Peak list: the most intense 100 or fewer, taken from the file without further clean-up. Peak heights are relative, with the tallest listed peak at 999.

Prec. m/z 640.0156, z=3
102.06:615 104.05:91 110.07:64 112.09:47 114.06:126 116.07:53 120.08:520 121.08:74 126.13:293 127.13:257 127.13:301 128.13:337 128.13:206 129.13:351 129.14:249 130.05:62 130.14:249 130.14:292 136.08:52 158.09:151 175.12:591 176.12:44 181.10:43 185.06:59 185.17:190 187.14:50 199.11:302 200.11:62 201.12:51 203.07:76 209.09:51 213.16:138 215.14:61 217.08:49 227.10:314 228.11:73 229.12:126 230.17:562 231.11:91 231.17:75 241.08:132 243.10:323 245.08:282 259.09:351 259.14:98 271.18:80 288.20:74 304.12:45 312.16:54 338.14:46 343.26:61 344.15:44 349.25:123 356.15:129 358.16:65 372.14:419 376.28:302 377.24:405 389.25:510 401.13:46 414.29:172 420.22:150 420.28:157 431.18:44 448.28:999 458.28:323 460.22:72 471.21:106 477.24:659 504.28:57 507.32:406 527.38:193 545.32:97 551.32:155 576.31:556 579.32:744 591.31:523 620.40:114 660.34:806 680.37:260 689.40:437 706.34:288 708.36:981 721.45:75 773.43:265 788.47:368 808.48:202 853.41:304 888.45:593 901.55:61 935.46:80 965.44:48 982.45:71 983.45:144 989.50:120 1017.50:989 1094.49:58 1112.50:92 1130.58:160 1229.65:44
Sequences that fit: {"(+229.16)-K(+100.02)SDIDEIVLVGGSTR": 0.90}
Modifications: a TMT 6/10/11-plex tag on the N-terminus and succinylation on K1; Intensity explained: 46%; Bonds covered: 12 of 14; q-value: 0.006; Protein: Endoplasmic reticulum chaperone BiP (HSPA5, P11021); Protein positions: 353-367; Organism: Homo sapiens
Peaks accounted for: 102.06 (E immonium), 112.09 (R-NH3 immonium), 126.13 (reporter), 127.13 (reporter), 127.13 (reporter), 128.13 (reporter), 128.13 (reporter), 129.13 (reporter), 129.14 (reporter), 130.14 (reporter), 130.14 (reporter), 158.09 (y1-NH3), 175.12 (y1), 176.12 (y1 isotope), 230.17 (tag ion), 231.17 (tag ion isotope), 259.14 (y2-NH3), 344.15 (internal DID), 358.16 (internal IDE), 420.22 (y4), 431.18 (internal SDID), 458.28 (b1), 460.22 (y5-NH3), 477.24 (y5), 545.32 (b2), 576.31 (y6), 660.34 (b3), 689.40 (y7), 773.43 (b4), 788.47 (y8), 888.45 (b5), 901.55 (y9), 989.50 (a6), 1017.50 (b6), 1130.58 (b7), 1229.65 (b8)

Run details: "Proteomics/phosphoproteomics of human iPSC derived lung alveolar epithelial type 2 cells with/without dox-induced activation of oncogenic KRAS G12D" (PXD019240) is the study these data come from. The origin of the sample is Homo sapiens. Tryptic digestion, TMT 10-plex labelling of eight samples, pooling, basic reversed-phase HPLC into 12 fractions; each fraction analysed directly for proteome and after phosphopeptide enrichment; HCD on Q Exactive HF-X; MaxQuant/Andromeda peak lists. Sample conditions: strain: iPSC line with NKX2-1 GFP and SFTPC tdTomato reporters; material: iPSC-derived alveolar epithelial type 2 cells; genotype: doxycycline-inducible KRAS G12D in AAVS1; extract: whole proteome; tmt mix: doxycycline vs vehicle. Peptides were produced with trypsin as the protease. The measurements were made on Q Exactive HF-X. Peaks come from MaxQuant's processed lists, in which most multiply charged fragments are given as 1+.